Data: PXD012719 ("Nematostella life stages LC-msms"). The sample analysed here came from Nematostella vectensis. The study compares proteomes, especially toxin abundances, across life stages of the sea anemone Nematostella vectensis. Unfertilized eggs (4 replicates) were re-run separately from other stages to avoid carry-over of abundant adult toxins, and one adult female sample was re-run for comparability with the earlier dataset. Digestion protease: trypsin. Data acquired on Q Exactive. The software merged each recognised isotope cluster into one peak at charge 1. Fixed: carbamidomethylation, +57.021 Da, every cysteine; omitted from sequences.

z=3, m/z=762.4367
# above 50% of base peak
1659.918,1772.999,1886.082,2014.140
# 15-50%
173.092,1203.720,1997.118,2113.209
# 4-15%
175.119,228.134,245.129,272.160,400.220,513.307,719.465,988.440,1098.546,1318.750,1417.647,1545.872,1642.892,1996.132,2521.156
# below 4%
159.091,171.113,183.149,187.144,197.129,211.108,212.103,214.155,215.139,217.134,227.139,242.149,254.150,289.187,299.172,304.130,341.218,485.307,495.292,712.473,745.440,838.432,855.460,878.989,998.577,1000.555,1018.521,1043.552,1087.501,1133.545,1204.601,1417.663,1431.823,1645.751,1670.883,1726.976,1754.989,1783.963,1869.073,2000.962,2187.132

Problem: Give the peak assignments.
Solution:
y1: 175.119
y6: 712.473
y10: 1203.720
y11: 1318.750
y12: 1431.823
y13: 1545.872
y14: 1659.918
y15: 1772.999
y16: 1886.082
y17: 2014.140
y18: 2113.209
b2: 173.092
b3: 272.160
b4: 400.220
b5: 513.307
b15: 1670.883
b16: 1783.963
y4-NH3: 485.307
y14-NH3: 1642.892
y15-H2O: 1754.989
y16-NH3: 1869.073
y17-H2O: 1996.132
y17-NH3: 1997.118
y17-H2O++: 998.577
b3-H2O: 254.150
b5-H2O: 495.292
int. AV: 171.113
int. LT-CO: 187.144
int. LT-H2O: 197.129
int. QL-CO: 214.155
int. LT: 215.139
int. FP-CO: 217.134
int. VQ: 228.134
int. QL: 242.149
int. FP: 245.129
int. AVQ: 299.172
int. VQL: 341.218

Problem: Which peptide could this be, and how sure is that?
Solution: TAVQLINNIDTSRFPLLLTR
Confidence: 99%

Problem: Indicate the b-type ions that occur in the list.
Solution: b2, b3, b4, b5, b15 and b16.

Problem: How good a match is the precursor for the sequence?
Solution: The calculated m/z comes out at 762.4374, for an error of -0.9 ppm.

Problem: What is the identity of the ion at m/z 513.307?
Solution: The peak at m/z 513.307 is b5: the first 5 residues (TAVQL), charge 1+.

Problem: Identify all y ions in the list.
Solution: y1, y6, y10, y11, y12, y13, y14, y15, y16, y17 and y18.